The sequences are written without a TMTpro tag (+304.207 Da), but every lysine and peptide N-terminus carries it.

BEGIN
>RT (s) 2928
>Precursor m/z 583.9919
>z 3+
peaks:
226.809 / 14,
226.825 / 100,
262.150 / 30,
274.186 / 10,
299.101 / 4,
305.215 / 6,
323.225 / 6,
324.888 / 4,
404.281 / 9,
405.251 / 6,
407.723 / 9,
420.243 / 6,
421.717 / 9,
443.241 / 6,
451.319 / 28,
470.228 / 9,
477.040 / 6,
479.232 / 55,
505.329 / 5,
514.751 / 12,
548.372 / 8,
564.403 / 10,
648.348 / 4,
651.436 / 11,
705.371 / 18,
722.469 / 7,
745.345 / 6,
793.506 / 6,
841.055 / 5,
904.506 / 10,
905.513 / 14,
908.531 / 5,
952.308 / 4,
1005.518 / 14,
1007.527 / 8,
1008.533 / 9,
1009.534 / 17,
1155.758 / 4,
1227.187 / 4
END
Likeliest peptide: DIDGHDAASIK [near certain, 99%]
Modifications: only the fixed ones
Precursor mass error: -0.9 ppm
Matched intensity: 39%
Bonds covered: 9 of 10
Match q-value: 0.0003
Fragment matches: 451.319 is y1; 564.403 is y2; 651.436 is y3; 722.469 is y4; 793.506 is y5; 908.531 is y6; 420.243 is b1; 648.348 is b3; 705.371 is b4; 421.717 is b5++; 479.232 is b6++; 514.751 is b7++; 470.228 is b6-H2O++; 505.329 is a2; 305.215 is cleaved tag

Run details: Proteins were digested with trypsin. The mass spectrometer was Orbitrap Fusion Lumos.